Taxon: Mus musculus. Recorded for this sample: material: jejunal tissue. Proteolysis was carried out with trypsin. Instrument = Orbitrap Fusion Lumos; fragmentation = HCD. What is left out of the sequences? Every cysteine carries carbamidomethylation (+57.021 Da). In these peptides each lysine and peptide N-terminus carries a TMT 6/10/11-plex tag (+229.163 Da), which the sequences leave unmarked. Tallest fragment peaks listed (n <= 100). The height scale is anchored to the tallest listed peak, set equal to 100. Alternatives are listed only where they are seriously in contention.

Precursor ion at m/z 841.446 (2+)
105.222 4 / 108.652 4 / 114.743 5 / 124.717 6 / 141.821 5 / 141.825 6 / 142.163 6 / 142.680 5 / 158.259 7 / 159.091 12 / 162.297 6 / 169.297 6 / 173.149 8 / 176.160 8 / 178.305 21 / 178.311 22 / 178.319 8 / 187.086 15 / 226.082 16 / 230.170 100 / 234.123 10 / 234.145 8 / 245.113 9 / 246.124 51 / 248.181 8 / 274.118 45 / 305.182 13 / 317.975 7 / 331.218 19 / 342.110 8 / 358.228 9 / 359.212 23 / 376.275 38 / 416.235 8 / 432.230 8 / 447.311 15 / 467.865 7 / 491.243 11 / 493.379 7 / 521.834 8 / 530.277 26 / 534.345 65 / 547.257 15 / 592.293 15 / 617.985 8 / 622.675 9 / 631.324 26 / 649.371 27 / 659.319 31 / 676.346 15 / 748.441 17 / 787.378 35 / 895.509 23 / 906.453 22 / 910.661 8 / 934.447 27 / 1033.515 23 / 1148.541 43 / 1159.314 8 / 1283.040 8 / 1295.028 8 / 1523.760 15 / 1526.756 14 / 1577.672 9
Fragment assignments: y_1 +K 376.275; y_2 +A 447.311; y_3 +S 534.345; y_4 +D 649.371; y_5 +V 748.441; y_6 +F 895.509; b_1 +E 359.212; b_2 +G 416.235; b_3 +N 530.277; b_4 +E 659.319; b_5 +Q 787.378; b_6 +F 934.447; b_7 +V 1033.515; b_8 +D 1148.541; a_1 331.218; a_4 631.324; a_6 906.453; whole tag 230.170
Top candidate: EGNEQFVDSAK
Match confidence: high
PTMs: only the fixed ones
Monoisotopic mass: 1680.8725 Da
Explained intensity: 53%
Source protein: Anionic trypsin-2 (Prss2, P07146)
Protein positions: 82-92
Measured neutral mass: 1680.877 Da